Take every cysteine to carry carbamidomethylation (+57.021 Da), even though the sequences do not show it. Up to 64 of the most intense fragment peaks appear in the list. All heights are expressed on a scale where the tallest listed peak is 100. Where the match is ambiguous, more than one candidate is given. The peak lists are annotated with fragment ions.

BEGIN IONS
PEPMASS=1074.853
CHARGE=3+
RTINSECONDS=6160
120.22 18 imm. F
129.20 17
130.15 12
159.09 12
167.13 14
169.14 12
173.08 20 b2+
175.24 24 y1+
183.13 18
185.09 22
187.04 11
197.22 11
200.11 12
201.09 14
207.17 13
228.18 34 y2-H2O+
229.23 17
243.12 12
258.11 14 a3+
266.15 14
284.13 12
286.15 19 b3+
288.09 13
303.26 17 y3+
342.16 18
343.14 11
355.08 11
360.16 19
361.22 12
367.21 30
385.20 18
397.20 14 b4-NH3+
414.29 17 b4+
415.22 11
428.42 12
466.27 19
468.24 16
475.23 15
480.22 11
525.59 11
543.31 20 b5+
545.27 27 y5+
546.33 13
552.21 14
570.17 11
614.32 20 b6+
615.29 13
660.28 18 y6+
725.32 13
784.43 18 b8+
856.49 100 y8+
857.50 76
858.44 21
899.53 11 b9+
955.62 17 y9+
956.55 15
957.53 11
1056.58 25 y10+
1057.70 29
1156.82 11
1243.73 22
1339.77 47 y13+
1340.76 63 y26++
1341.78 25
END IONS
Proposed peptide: TALQEAGIDYDSADASFQPSVTVPVDLEGAR
P(correct): 99%
Alternative assignments: n/a
Modifications: none; Formula: C139H216N36O52; Calculated mass: 3221.5364 Da; Bonds covered: 15 of 30; Source protein: Probable transcriptional regulatory protein MSMEG_2940/MSMEI_2866 (MSMEG_2940, A0QWH1); Protein's organism: Mycolicibacterium smegmatis

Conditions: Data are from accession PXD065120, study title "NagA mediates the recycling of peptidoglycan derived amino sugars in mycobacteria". The material is from Mycolicibacterium smegmatis. Sample details: material: whole cells; medium: Middlebrook 7H9; time: mid-exponential phase (OD600 0.8); genotype: wild type. enzyme=trypsin. The instrument was Orbitrap Fusion. Fragment tolerance: 0.5 m/z.